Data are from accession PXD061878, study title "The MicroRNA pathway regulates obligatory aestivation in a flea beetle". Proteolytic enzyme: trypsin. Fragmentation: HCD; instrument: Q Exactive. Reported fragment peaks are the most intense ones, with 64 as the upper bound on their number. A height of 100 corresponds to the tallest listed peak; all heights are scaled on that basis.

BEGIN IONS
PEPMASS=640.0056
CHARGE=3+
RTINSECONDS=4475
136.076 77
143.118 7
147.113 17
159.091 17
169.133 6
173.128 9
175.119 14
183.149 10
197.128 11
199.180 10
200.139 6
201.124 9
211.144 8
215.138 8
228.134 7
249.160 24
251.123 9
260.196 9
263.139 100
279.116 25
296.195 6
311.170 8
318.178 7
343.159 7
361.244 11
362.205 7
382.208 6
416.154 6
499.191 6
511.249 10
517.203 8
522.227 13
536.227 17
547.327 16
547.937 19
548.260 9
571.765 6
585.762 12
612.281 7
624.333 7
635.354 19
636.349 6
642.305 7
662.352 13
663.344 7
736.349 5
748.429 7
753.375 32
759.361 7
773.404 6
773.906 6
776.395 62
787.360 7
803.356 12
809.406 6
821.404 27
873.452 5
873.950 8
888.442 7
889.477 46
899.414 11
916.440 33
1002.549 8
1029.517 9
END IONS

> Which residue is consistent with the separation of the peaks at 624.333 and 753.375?
Here the gap is 129.042, a match for glutamate (E) with its residue mass of 129.043.

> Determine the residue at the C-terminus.
Lysine, i.e. K.

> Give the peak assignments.
136.076 imm Y, 776.395 y6, 889.477 y7, 916.440 b8, 753.375 b7, 159.091 imm W, 147.113 y1, 547.327 y4, 662.352 y5, 197.128 internal PV, 361.244 y3, 899.414 b8-NH3, 183.149 a2, 511.249 internal PVNAE, 260.196 y2, 1029.517 b9, 211.144 b2, 311.170 internal PVN, 1002.549 y8, 517.203 internal NDWT, 215.138 internal TI, 624.333 b6, 888.442 a8, 759.361 y6-NH3, 228.134 internal IN, 343.159 internal IND, 382.208 internal PVNA, 169.133 internal PV-CO, 200.139 internal IN-CO, 416.154 internal NDW, 736.349 b7-NH3

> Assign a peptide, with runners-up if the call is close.
  LPVNAEEYLINDWTIK, high

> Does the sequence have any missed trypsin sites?
Missed cleavages: none.

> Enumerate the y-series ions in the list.
y1, y2, y3, y4, y5, y6, y7 and y8.

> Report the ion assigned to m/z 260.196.
Peak at m/z 260.196, assigned y2: the last 2 residues (IK), charge 1+.

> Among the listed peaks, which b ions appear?
b2, b6, b7, b8 and b9.